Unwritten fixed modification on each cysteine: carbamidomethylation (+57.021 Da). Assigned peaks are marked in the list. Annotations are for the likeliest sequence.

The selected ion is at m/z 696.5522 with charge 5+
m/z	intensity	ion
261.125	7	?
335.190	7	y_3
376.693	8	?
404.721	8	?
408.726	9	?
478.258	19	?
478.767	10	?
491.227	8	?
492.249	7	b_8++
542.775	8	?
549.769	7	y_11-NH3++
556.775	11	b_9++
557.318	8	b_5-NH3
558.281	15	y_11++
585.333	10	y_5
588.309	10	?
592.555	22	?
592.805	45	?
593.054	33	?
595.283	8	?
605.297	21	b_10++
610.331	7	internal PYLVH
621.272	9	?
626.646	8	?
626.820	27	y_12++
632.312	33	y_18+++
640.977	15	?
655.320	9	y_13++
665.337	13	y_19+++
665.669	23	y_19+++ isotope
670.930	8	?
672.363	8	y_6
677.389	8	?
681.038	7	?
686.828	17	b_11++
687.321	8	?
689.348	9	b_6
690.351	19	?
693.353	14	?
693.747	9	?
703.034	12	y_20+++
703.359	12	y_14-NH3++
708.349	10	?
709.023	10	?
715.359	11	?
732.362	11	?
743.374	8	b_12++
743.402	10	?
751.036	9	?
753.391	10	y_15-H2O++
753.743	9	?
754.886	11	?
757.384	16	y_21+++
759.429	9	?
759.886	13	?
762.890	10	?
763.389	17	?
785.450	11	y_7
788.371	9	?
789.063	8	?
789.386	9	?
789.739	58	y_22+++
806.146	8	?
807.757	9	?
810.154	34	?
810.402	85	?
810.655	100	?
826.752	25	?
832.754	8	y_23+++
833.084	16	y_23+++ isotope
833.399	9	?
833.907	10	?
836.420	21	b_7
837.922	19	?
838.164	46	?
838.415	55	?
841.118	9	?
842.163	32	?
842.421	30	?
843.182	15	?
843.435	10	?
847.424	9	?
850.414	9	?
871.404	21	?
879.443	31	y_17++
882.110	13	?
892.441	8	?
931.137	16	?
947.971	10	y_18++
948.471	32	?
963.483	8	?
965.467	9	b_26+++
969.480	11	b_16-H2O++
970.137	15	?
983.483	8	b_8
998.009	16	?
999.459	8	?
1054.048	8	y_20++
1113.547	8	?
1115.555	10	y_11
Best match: IQGFKDFFEPYLVHSFTIGHAGSDISHLTSK (0.99)
Formula: C162H236N40O46 | Calculated monoisotopic mass: 3477.7357 Da | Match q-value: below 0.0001 | Order taken from the database: I1-D6, S15-I18, A21-D24, H27-L28, T29-K31

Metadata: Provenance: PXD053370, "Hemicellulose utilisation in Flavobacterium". Sampled organism(s): Flavobacterium sp. F52. The sample: strain: DSM2064 (UW101); material: whole cells; medium: minimal A medium with glucose. The proteins had been digested by trypsin. For these measurements the instrument was Orbitrap Fusion.